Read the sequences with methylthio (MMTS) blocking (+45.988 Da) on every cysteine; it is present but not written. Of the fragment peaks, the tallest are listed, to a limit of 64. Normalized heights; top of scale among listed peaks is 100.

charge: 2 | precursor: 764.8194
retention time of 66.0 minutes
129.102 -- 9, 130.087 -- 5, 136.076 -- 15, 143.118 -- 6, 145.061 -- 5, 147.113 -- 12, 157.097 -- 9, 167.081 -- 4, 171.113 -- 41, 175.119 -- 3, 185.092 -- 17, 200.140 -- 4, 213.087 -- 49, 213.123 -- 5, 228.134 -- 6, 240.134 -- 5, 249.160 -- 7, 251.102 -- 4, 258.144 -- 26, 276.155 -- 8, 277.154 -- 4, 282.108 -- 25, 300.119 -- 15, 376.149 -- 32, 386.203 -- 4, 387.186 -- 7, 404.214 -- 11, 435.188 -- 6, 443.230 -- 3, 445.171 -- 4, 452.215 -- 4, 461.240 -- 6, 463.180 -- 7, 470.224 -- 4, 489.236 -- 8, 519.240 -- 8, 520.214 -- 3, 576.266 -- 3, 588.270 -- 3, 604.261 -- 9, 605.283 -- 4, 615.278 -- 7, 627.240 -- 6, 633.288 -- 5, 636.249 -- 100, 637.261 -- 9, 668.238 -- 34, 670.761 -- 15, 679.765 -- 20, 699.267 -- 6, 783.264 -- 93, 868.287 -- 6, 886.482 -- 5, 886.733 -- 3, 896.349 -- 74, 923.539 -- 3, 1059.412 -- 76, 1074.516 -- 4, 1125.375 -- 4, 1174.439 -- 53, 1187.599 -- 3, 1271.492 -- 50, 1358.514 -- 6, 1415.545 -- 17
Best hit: LGSPDYIDCDQEK
Probability: 99%
PTMs: only the fixed ones
Formula: C63H97N15O25S2
Monoisotopic mass: 1527.6221 Da
Mass error: +1.4 ppm
Backbone bonds with an ion: 12 of 12
Measured neutral mass: 1527.624 Da
Order not fixed by the main ion series: none
Fragment assignments:
636.249	y10^2
783.264	y6
1059.412	y8
896.349	y7
1174.439	y9
1271.492	y10
213.087	internal PD
171.113	b2
668.238	y5
376.149	internal PDY
258.144	b3
282.108	internal SPD-18
679.765	y11^2
185.092	internal SP
1415.545	y12
670.761	y11-18^2
300.119	internal SPD
136.076	Y immonium
147.113	y1
404.214	y3
129.102	y1-18
157.097	internal SP-28
604.261	internal PDYID
276.155	y2
489.236	internal PDYI
519.240	y4
463.180	internal SPDY
615.278	b6-18
249.160	internal YI-28
387.186	y3-17
1358.514	y11
699.267	y12-18^2
627.240	y10-18^2
143.118	a2
130.087	y1-17
240.134	b3-18
633.288	b6
145.061	internal GS
470.224	b5
452.215	b5-18
167.081	internal SP-18
277.154	internal YI
386.203	y3-18

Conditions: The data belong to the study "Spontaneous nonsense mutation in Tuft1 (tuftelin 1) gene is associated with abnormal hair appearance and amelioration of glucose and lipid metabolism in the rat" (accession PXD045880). Species: Rattus norvegicus. Recorded for this sample: strain: BXH6 recombinant inbred; material: liver; genotype: wild type. Protease: trypsin. The measurements used Orbitrap Exploris 480 as the mass spectrometer and HCD for fragmentation.